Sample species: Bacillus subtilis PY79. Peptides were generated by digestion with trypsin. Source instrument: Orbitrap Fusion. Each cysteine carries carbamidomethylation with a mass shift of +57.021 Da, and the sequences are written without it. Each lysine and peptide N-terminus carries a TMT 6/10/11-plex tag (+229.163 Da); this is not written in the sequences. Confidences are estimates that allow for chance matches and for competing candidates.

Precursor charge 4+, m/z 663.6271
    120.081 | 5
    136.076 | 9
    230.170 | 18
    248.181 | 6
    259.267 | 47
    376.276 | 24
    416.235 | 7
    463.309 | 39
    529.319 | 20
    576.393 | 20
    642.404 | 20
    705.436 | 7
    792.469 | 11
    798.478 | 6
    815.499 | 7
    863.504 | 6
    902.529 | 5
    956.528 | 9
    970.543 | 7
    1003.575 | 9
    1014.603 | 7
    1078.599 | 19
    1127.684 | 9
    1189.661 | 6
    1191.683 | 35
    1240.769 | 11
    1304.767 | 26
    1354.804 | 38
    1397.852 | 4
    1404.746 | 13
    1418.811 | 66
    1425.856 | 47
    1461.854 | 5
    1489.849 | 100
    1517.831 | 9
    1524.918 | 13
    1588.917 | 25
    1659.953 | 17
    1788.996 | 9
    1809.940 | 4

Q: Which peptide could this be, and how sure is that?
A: M[+15.9949]NKTELINAVAEASELSK
Conf.: almost certain

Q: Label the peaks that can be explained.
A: b9 at 1489.849 | b8 at 1418.811 | b9-CH4SO at 1425.856 | y2 at 463.309 | b8-CH4SO at 1354.804 | b6 at 1191.683 | b7 at 1304.767 | b10 at 1588.917 | y1 at 376.276 | y3 at 576.393 | b5 at 1078.599 | intact tag at 230.170 | b11 at 1659.953 | b10-CH4SO at 1524.918 | y5 at 792.469 | b7-CH4SO at 1240.769 | b12 at 1788.996 | b6-CH4SO at 1127.684 | b5-CH4SO at 1014.603 | y4 at 705.436 | y6 at 863.504 | a9 at 1461.854

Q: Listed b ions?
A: b5, b6, b7, b8, b9, b10, b11 and b12.